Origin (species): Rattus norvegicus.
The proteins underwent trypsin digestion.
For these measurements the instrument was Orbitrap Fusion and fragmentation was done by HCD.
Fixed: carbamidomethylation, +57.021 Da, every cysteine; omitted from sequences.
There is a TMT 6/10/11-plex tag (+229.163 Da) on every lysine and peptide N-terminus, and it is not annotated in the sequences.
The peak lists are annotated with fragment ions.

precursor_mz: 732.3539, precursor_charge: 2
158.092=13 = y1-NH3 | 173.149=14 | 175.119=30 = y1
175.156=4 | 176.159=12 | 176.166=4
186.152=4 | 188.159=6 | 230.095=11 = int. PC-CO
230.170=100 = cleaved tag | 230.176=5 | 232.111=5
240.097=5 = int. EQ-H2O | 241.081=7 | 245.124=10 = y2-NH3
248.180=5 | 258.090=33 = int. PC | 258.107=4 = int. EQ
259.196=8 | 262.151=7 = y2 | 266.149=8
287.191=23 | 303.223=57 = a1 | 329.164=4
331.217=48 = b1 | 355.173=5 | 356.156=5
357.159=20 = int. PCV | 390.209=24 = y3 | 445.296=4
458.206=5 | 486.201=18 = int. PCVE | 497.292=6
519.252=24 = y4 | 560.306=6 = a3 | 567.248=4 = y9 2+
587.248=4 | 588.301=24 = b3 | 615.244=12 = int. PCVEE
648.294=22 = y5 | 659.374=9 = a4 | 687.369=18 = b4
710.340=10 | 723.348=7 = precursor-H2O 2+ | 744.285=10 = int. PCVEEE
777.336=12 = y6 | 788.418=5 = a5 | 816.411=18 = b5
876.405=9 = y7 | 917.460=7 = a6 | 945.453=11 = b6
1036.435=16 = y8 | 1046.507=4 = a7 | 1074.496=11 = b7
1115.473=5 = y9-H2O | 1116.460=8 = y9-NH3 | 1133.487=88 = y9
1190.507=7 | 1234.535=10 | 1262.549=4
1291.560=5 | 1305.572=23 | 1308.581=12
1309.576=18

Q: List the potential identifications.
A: TPCVEEEQSR - secure

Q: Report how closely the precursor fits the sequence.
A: That is an error of +0.5 ppm, since the calculated m/z is 732.3535.